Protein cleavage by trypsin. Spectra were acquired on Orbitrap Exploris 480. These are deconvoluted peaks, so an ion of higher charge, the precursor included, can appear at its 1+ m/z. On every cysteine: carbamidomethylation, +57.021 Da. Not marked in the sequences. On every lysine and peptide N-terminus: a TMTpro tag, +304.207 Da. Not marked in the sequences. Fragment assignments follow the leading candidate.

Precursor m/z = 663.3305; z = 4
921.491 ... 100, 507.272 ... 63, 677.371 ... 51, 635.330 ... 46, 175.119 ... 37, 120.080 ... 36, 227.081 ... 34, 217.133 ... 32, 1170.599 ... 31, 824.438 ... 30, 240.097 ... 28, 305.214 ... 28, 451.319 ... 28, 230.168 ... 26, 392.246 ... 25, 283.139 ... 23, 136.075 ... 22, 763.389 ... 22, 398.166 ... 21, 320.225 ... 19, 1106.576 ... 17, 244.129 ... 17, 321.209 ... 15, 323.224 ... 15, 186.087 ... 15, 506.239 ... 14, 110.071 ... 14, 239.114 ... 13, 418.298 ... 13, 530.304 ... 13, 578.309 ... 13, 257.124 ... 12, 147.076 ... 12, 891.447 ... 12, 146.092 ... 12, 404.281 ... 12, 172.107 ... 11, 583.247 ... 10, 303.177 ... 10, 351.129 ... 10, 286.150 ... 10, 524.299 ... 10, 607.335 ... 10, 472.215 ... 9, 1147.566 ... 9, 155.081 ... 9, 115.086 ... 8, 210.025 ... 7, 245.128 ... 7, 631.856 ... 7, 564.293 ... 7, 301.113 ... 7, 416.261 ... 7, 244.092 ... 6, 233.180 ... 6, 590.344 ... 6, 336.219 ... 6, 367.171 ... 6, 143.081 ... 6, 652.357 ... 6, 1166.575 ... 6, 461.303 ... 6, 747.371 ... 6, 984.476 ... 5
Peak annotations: y1 (175.119); y2 (303.177); y3 (416.261); y4 (530.304); y5 (677.371); y6 (824.438); y7 (921.491); y9 (1106.576); b1 (392.246); b2 (507.272); b3 (635.330); b4 (763.389); b5 (891.447); b7 (1147.566); y2-NH3 (286.150); a3 (607.335); internal-PG (155.081); internal-GQ (186.087); internal-PF-CO (217.133); internal-DQ (244.092); internal-PF (245.128); internal-QQ (257.124); internal-QPG (283.139); internal-GQD (301.113); internal-PGQD (398.166); internal-PFFN (506.239); internal-PGQDGQ (583.247); immonium F (120.080); tag ion (305.214)
Best candidate: SDQQQQQPGQDGQPFFNIQR
Estimated probability: 99%
Elemental formula: C107[13C]7H173N33[15N]2O38; Error: +2.7 ppm; Bond coverage: 14 of 19; Stretches of unproven order: P8-D11, G12-Q13